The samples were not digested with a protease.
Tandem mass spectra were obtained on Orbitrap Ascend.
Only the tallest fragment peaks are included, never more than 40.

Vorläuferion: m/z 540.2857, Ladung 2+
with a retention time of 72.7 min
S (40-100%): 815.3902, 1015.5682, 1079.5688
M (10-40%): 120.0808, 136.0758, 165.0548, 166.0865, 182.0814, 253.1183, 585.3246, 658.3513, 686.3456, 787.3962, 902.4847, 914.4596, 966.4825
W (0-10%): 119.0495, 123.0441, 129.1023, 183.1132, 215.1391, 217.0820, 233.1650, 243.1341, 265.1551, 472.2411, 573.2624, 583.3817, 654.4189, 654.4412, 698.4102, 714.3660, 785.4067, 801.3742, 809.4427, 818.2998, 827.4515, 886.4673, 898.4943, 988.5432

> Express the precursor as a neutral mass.
From (m/z − 1.00728) × 2 we get 1078.557 Da.

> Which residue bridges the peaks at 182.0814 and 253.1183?
The two peaks differ by 71.0369; this matches alanine (A), residue mass 71.0371.

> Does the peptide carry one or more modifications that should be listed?
No reportable modification.

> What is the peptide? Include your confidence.
DEKVLIEAY
Estimated confidence: very high

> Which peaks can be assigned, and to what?
1079.5688 [prec] | 182.0814 [y1] | 136.0758 [imm. Y] | 585.3246 [b5] | 253.1183 [y2] | 827.4515 [b7] | 898.4943 [b8] | 698.4102 [b6] | 472.2411 [b4] | 809.4427 [b7-H2O] | 217.0820 [a2]

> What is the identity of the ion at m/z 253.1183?
At m/z 253.1183: y2, corresponding to the last 2 residues (AY), charge 1+.

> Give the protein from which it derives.
E3 ubiquitin-protein ligase UBR2 (UBR2, Q8IWV8), residues 558 to 566.

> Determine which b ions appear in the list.
b4, b5, b6, b7 and b8.

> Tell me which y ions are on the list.
y1 and y2.